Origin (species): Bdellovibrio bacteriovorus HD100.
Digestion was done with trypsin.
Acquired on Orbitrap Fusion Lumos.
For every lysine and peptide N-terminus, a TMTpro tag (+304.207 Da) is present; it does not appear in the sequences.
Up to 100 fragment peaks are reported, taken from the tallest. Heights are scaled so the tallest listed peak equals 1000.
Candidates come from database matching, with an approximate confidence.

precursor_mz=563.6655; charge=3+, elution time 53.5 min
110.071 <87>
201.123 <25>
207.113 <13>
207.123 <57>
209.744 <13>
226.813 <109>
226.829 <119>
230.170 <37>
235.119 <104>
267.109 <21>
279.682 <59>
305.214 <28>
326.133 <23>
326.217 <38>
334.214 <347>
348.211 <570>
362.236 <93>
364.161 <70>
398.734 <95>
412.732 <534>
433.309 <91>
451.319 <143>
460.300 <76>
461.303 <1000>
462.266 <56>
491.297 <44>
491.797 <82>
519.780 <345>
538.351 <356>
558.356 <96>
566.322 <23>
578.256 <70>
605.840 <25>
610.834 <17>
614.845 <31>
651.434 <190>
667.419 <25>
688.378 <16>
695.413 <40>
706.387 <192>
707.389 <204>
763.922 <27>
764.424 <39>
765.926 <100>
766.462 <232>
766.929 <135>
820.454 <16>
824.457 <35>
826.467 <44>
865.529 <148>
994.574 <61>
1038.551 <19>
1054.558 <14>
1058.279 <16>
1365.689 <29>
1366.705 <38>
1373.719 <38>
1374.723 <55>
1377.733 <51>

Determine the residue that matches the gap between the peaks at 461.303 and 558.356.
Spacing 97.053 -> proline (P), residue mass 97.053.

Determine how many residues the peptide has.
10 residues in total.

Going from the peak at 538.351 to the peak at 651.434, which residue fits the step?
gap=113.083; residue=leucine or isoleucine (L/I); residue mass=113.084

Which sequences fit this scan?
GVPHEVDLSK
Confidence: 99%
Also possible: nothing close

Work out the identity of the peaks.
461.30	b2
348.21	b4^2
412.73	b5^2
538.35	y2
519.78	b7^2
766.46	y4
651.43	y3
865.53	y5
451.32	y1
235.12	PH internal
558.36	b3
362.24	b1
433.31	a2
110.07	imm(H)
364.16	PHE internal
578.26	PHEVD internal
994.57	y6
207.12	PH-CO internal
462.27	b6^2
695.41	b4
824.46	b5
614.85	y8^2
305.21	cleaved tag
667.42	a4
605.84	y8-H2O^2
201.12	LS internal
566.32	y7^2
267.11	HE internal
1038.55	b7
610.83	b9-H2O^2

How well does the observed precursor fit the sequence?
Calculated m/z: 563.6657; error: -0.4 ppm.

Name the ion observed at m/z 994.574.
Ion: y6. m/z: 994.574. Corresponds to the last 6 residues (EVDLSK), charge 1+.

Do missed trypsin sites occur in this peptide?
None present.

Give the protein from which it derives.
Long-chain-fatty-acid--CoA ligase (fadD, Q6MM42), residues 12 to 21.